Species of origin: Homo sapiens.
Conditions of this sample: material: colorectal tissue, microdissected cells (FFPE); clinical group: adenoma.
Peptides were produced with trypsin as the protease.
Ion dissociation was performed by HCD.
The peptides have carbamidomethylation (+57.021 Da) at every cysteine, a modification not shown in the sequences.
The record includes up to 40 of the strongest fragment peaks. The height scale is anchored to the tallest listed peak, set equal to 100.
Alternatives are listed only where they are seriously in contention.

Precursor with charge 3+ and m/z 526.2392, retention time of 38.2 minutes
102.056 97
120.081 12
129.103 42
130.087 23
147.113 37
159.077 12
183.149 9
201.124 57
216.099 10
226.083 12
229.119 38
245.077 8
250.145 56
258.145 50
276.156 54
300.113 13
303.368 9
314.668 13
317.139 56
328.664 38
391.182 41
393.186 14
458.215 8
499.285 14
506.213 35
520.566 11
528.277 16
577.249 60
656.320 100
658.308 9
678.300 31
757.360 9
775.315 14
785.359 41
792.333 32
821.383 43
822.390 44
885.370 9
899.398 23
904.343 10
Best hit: CRPLEENTADN[+0.9840]EK, 0.99
Modified residues: deamidation on N11; Share of listed intensity explained: 69%; Bonds covered: 9 of 12; Protein: E3 SUMO-protein ligase RanBP2 (RANBP2, P49792); Taxon: Homo sapiens; Measured neutral mass: 1575.696 Da
Annotation:
- immonium E, 102.056
- y(1)-H2O+, 129.103
- y(1)-NH3+, 130.087
- y(1)+, 147.113
- int NT, 216.099
- int N[+0.9840]E, 245.077
- y(2)-H2O+, 258.145
- y(2)+, 276.156
- b(2)-NH3+, 300.113
- b(2)+, 317.139
- b(5)++, 328.664
- y(3)+, 391.182
- b(6)++, 393.186
- y(4)+, 506.213
- precursor-NH3+++, 520.566
- y(5)+, 577.249
- b(5)+, 656.320
- y(6)+, 678.300
- y(7)-NH3+, 775.315
- b(6)+, 785.359
- y(7)+, 792.333
- b(7)+, 899.398
- y(8)-NH3+, 904.343